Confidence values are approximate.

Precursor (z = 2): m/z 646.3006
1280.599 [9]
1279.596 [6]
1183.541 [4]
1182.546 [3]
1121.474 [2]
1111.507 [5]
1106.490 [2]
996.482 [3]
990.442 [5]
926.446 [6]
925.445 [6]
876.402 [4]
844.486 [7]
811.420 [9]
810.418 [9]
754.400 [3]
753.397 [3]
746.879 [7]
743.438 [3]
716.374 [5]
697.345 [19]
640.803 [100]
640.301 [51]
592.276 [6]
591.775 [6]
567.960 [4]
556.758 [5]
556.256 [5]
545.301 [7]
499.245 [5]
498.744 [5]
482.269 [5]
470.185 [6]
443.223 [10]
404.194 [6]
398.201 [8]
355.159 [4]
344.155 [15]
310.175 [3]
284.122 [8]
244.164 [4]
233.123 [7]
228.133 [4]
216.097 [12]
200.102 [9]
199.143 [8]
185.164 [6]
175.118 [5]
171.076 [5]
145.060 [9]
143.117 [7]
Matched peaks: 143.12 a2; 404.19 y3; 716.37 y6; 990.44 y8; 876.40 y7; 244.16 y2; 1121.47 y9
Candidate: GIMNC(cam)VNVC(cam)PK, 90%
Formula: C52H90N16O16S3
Intensity explained: 7%
Neutral mass: 1290.587 Da
Order not fixed by the main ion series: G1-I2, V6-V8, P10-K11
Likely also present: SGAQVVLPADADGHAAGLER (3+, m/z 645.33): 145.06 b2; 175.12 y1; 216.10 b3; 344.16 b4; 443.22 b5; 545.30 y5; 753.40 y7; 810.42 y8; 925.45 y9; 996.48 y10; 1111.51 y11; 1182.55 y12; 1279.60 y13

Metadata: Proteins were proteolysed with trypsin. Which instrument and fragmentation? Orbitrap Fusion Lumos and HCD.